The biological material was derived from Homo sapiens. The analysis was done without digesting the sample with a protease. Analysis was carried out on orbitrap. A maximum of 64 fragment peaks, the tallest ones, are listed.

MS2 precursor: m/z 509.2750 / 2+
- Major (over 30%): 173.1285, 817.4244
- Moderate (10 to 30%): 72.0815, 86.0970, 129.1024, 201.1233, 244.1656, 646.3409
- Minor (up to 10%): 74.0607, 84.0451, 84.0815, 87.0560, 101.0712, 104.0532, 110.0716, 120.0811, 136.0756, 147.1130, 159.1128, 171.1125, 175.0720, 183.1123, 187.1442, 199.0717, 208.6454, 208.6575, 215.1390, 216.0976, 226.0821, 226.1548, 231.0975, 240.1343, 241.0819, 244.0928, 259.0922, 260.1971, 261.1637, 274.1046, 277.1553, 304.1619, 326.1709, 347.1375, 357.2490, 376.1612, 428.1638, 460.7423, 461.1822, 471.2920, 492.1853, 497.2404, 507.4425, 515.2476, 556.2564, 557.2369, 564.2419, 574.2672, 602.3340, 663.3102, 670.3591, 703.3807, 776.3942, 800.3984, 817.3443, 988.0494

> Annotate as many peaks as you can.
y1 +K at 147.1130, y2 +P at 244.1656, y3 +L at 357.2490, y4 +N at 471.2920, y5 +M at 602.3340, y6 +T at 703.3807, y7 +N at 817.4244, b2 +TV at 201.1233, y1-H2O at 129.1024, y2-H2O at 226.1548, y7-NH3 at 800.3984, b2-H2O at 183.1123, a1 at 74.0607, a2 at 173.1285, internal-NT at 216.0976, internal-NTM at 347.1375, internal-NTMN at 461.1822, Imm-V at 72.0815, Imm-K-NH3 at 84.0815, Imm-L/I at 86.0970, Imm-N at 87.0560, Imm-M at 104.0532

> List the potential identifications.
TVNTMNLPK [99%]
Further peaks fit a co-eluting peptide: NELVSTHGY (2+), giving b2 at 244.0928, y3 at 376.1612, y5 at 564.2419, y6 at 663.3102, y7 at 776.3942